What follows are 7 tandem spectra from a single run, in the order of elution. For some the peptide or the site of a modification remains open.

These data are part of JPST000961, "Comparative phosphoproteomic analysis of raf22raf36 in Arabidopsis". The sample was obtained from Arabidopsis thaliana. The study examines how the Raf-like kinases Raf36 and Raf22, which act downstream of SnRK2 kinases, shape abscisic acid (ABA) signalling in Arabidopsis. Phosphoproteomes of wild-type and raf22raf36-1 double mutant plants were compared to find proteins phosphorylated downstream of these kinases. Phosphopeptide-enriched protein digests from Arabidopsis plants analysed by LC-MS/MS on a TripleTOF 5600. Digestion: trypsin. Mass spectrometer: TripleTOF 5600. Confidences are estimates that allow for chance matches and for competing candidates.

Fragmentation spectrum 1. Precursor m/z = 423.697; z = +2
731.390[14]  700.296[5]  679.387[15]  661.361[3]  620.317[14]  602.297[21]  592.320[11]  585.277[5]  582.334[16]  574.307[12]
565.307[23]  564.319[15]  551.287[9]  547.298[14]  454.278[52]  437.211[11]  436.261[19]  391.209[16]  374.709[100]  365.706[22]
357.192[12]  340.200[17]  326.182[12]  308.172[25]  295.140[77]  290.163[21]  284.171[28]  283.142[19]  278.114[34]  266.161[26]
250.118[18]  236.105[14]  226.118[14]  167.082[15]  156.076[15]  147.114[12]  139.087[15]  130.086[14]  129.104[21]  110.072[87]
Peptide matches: {"S(ph)PQGLHK": "90%"}
Bonds covered: 5 of 6 | Observed mass: 845.379 Da
Peak labels:
147.11: y1
284.17: y2
454.28: y4
582.33: y5
679.39: y6
340.20: y6 2+
129.10: y1-H2O
130.09: y1-NH3
266.16: y2-H2O
565.31: y5-NH3
167.08: b2-H3PO4
295.14: b3-H3PO4
602.30: b6-H3PO4
374.71: prec-H3PO4 2+
226.12: PQ internal
283.14: PQG internal
308.17: GLH internal
110.07: Imm-H

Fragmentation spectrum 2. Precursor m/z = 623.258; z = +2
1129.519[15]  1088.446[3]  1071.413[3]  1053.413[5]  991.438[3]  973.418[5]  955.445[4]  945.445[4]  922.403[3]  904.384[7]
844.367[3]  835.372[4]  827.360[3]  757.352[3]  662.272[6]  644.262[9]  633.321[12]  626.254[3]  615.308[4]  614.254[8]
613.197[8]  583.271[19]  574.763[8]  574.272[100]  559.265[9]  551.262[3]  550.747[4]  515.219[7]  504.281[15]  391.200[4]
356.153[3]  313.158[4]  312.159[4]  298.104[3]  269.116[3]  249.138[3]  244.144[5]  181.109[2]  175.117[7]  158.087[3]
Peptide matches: {"RSS(ph)SDEISER": "60%", "RS(ph)SSDEISER": "35%"}
The doubt is over which residue is modified.
Observed mass: 1244.501 Da
Peak labels (best match):
175.12: y1
391.20: y3
504.28: y4
633.32: y5
835.37: y7
244.14: b2
613.20: b5
1071.41: b9
615.31: y5-H2O
904.38: y8-H3PO4
991.44: y9-H3PO4
313.16: b3-H3PO4
515.22: b5-H3PO4
644.26: b6-H3PO4
757.35: b7-H3PO4
844.37: b8-H3PO4
973.42: b9-H3PO4
574.27: prec-H3PO4 2+
614.25: prec-H2O 2+

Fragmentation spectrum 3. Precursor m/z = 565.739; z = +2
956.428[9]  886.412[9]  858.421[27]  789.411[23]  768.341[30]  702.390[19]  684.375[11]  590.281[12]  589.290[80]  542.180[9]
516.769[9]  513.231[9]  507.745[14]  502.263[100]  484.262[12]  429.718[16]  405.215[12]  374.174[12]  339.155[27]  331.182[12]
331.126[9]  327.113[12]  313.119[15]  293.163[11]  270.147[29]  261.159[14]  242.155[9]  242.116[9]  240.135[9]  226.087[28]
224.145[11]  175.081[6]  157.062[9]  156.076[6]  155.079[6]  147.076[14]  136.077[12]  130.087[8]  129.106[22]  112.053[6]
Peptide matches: {"SSS(ph)SLSPGSNK": "65%", "SS(ph)SSLSPGSNK": "20%", "S(ph)SSSLSPGSNK": "10%"}
The doubt is over which residue is modified.
Observed mass: 1129.463 Da
Peak labels (best match):
261.16: y2
405.22: y4
502.26: y5
589.29: y6
702.39: y7
789.41: y8
542.18: b5
130.09: y1-NH3
684.38: y7-H2O
858.42: y9-H3PO4
429.72: y9-H3PO4 2+
157.06: b2-H2O
331.13: b4-H3PO4
147.08: a2
242.12: SPG internal

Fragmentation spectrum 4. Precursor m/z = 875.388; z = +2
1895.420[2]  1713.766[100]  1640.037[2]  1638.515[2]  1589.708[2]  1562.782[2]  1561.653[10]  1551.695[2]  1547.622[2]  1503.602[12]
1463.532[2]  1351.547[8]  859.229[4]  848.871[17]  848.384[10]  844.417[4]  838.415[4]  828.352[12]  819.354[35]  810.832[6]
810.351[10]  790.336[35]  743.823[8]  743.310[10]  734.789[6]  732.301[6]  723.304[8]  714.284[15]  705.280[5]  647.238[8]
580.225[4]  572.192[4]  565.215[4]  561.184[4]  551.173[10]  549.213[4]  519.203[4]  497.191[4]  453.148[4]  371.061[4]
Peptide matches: not identified
Observed mass: 1748.761 Da

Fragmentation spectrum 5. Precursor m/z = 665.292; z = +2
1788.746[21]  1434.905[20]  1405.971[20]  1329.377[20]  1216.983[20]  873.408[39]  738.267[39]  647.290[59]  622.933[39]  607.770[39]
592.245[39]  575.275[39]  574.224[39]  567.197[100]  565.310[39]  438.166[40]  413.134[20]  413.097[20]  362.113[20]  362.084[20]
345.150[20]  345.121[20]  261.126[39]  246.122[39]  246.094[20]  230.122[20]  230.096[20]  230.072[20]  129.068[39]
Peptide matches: not identified
Observed mass: 1328.569 Da

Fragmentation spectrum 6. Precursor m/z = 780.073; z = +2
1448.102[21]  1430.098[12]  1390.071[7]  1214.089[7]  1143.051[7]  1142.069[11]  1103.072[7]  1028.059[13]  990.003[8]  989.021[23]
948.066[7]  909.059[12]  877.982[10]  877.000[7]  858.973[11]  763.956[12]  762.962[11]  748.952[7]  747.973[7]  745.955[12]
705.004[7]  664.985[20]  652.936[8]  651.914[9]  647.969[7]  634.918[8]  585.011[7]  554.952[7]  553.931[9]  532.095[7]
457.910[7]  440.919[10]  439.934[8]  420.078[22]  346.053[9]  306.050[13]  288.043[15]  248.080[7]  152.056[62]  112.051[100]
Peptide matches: unidentified
Observed mass: 1558.131 Da

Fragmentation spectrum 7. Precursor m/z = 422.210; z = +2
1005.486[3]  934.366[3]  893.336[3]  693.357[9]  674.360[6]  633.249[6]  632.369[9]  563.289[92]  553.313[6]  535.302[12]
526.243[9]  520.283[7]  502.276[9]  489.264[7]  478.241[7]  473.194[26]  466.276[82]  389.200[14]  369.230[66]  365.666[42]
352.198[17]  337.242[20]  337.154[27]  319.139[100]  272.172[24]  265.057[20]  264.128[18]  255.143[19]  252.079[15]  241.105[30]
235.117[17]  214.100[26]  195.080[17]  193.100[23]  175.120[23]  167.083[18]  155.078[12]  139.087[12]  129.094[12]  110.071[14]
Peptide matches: {"LPS(ph)PPPR": "55%", "S(ph)PLPPPR": "35%"}
Different peptides fit this precursor.
Observed mass: 842.405 Da
Peak labels (best match):
175.12: y1
272.17: y2
369.23: y3
466.28: y4
365.67: y6 2+
255.14: y2-NH3
352.20: y3-NH3
535.30: y5-H3PO4